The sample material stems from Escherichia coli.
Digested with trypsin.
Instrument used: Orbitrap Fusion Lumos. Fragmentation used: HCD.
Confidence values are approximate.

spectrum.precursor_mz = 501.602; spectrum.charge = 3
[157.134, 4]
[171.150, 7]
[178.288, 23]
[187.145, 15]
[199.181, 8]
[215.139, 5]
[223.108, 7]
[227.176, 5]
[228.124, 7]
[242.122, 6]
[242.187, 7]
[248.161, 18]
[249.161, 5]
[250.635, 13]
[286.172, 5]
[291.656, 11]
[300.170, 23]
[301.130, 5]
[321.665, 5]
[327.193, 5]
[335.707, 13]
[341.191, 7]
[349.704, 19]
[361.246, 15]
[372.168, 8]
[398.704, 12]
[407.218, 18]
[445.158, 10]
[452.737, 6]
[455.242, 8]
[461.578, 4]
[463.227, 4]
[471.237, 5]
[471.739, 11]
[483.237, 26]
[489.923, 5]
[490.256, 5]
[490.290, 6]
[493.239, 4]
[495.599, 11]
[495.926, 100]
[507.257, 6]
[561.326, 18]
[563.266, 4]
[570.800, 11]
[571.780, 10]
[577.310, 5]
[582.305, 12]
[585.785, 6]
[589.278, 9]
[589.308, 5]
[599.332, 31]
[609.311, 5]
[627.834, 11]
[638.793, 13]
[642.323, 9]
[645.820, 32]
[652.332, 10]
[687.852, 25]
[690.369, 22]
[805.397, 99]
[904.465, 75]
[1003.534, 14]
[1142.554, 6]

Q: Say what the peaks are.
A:
| m/z | ion |
|---|---|
| 248.16 | y2 +TK |
| 361.25 | y3 +L |
| 490.29 | y4 +E |
| 561.33 | y5 +A |
| 690.37 | y6 +E |
| 805.40 | y7 +D |
| 904.47 | y8 +V |
| 452.74 | y8²⁺ |
| 1003.53 | y9 +V |
| 570.80 | y10²⁺ +H |
| 652.33 | y11²⁺ +Y |
| 687.85 | y12²⁺ +A |
| 250.64 | b4²⁺ |
| 599.33 | b5 +V |
| 300.17 | b5²⁺ |
| 349.70 | b6²⁺ +V |
| 407.22 | b7²⁺ +D |
| 471.74 | b8²⁺ +E |
| 507.26 | b9²⁺ +A |
| 1142.55 | b10 +E |
| 571.78 | b10²⁺ |
| 483.24 | b4-NH3 |
| 242.12 | b4-NH3²⁺ |
| 582.31 | b5-NH3 |
| 291.66 | b5-NH3²⁺ |
| 341.19 | b6-NH3²⁺ |
| 398.70 | b7-NH3²⁺ |
| 463.23 | b8-NH3²⁺ |
| 563.27 | b10-NH3²⁺ |
| 495.60 | precursor-H2O³⁺ |
| 495.93 | precursor-NH3³⁺ |
| 187.15 | LT-CO internal |
| 215.14 | LT internal |
| 301.13 | YH internal |
| 372.17 | AYH internal |
| 445.16 | DEAE internal |
| 471.24 | AYHV internal |

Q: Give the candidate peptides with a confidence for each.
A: KAYHVVDEAELTK
Match confidence: 0.99
Alternative assignments: none

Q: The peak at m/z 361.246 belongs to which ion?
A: Peak m/z 361.246 -> y3: the last 3 residues (LTK), charge 1+.